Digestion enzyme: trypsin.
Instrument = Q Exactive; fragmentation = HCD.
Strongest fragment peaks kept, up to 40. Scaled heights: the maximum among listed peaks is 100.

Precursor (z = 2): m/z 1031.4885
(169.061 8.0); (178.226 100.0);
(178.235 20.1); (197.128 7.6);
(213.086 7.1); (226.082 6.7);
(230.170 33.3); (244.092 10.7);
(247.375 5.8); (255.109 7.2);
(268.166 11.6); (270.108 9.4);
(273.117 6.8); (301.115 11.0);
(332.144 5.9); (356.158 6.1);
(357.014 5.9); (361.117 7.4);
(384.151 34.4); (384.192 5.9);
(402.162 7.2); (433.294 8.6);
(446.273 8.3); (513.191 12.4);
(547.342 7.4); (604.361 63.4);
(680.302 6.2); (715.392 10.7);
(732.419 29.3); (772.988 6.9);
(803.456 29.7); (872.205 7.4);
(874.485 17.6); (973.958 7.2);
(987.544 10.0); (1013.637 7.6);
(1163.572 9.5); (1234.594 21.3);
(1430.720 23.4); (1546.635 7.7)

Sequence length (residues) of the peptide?
A total of 20 residues.

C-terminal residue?
Lysine [K].

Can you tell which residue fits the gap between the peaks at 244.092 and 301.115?
Taking the difference yields 57.023, in agreement with glycine (G), residue mass 57.021.

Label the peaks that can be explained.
{"y2 +GK[TMT6plex]": 433.294, "y4 +GG": 547.342, "y5 +G": 604.361, "y6 +Q": 732.419, "y7 +A": 803.456, "y8 +A": 874.485, "y10 +C[Carbamidomethyl]E": 1163.572, "y11 +A": 1234.594, "y13 +PV": 1430.720, "b3 +[Acetyl]-SGG": 244.092, "b4 +G": 301.115, "b5 +T": 402.162, "y6-NH3": 715.392, "b2-H2O": 169.061, "b3-H2O": 226.082, "b5-H2O": 384.151, "b6-H2O": 513.191, "a4": 273.117, "int(PV)": 197.128, "int(PVA)": 268.166, "int(TET)": 332.144, "int(AC[Carbamidomethyl]E)": 361.117, "cleaved tag": 230.170}

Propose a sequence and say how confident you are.
[Acetyl]-SGGGTETPVAC[Carbamidomethyl]EAAQGGGGK[TMT6plex]
P(correct): 99%
Also possible: none

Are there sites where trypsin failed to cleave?
It has none.

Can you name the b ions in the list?
b3, b4 and b5.